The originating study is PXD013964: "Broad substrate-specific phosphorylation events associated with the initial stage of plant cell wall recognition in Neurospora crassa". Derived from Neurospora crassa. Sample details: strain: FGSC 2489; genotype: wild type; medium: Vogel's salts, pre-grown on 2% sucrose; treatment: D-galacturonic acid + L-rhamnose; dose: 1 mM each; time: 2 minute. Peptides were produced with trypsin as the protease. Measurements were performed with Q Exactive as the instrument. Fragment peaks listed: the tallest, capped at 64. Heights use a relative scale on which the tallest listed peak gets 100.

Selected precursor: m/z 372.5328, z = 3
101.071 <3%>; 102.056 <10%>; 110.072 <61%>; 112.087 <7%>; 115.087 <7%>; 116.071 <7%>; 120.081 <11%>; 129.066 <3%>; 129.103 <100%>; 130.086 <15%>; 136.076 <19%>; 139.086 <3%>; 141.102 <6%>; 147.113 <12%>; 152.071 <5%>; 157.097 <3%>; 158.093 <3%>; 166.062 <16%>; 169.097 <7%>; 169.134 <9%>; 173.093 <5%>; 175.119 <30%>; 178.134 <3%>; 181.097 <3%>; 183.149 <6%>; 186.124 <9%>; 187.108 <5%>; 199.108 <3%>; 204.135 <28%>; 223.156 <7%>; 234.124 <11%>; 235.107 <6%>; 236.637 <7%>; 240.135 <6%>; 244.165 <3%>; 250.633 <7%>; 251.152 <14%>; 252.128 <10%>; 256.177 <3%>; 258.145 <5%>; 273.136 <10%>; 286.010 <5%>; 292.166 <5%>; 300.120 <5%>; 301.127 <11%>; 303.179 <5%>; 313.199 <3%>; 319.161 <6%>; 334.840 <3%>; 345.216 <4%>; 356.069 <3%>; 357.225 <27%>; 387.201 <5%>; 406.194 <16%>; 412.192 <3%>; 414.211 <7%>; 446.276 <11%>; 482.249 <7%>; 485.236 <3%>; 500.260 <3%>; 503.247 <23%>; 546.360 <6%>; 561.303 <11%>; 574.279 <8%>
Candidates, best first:
* IHYKAPSDGK | secure
Modified residues: none | Formula: C50H78N14O15 | Theoretical neutral mass: 1114.5771 Da | Mass error: -0.5 ppm | Intensity explained: 53% | Backbone bonds with an ion: 9 of 9 | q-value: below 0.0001 | Protein: isopentenyl-diphosphate Delta-isomerase (NCU07719, Q7S8S0) | Position in protein: 163-172 | Observed mass: 1114.577 Da | Residues the ladder does not order: none
Fragment assignments: 129.103 [y1-H2O], 110.072 [imm(H)], 204.135 [y2], 503.247 [y5], 136.076 [imm(Y)], 406.194 [y4], 130.086 [y1-NH3], 251.152 [b2], 147.113 [y1], 252.128 [y5^2], 186.124 [y2-H2O], 574.279 [y6], 414.211 [b3], 223.156 [a2], 319.161 [y3], 300.120 [int PSD], 187.108 [y2-NH3], 485.236 [b9^2], 334.840 [y9^3], 500.260 [int HYKA]